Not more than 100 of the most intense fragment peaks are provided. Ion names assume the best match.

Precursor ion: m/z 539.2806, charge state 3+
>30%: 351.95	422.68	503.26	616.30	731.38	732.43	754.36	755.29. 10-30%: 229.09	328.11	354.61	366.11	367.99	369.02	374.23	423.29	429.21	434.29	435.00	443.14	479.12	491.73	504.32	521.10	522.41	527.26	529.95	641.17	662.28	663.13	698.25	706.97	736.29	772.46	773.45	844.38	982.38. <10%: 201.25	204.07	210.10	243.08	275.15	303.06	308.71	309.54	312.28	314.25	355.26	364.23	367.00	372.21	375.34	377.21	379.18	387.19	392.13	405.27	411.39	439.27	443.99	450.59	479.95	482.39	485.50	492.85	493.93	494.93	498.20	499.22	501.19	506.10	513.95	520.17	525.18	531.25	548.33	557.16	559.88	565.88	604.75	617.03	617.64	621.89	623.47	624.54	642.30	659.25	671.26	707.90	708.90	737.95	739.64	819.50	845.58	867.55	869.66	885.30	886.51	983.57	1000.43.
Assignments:
| m/z | ion |
|---|---|
| 204.07 | y2 |
| 275.15 | y3 |
| 374.23 | y4 |
| 503.26 | y5 |
| 616.30 | y6 |
| 731.38 | y7 |
| 366.11 | y7++ |
| 844.38 | y8 |
| 422.68 | y8++ |
| 659.25 | b6 |
| 772.46 | b7 |
| 443.14 | b8++ |
| 1000.43 | b9 |
| 501.19 | b9++ |
| 621.89 | b11++ |
| 671.26 | b12++ |
| 706.97 | b13++ |
| 641.17 | b6-H2O |
| 754.36 | b7-H2O |
| 434.29 | b8-H2O++ |
| 491.73 | b9-H2O++ |
| 662.28 | b12-H2O++ |
| 375.34 | y4 13C |
| 504.32 | y5 13C |
| 642.30 | b6-H2O 13C |
| 732.43 | y7 13C |
| 755.29 | b7-H2O 13C |
| 773.45 | b7 13C |
| 845.58 | y8 13C |
Matches: {"EAFHSSILDIEVAGK": "99%"}
PTMs: none | Molecular formula: C72H114N18O24 | Theoretical neutral mass: 1614.8253 Da | Mass error: -3.3 ppm | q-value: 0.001 | Measured neutral mass: 1614.820 Da

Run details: Sample conditions: organism: Homo sapiens; material: decellularized breast tissue extracellular matrix; method: nanoLC-MS/MS, LTQ-Orbitrap Elite. Protease used: trypsin. The fragments were produced by CID. Fragment tolerance: 0.5 m/z.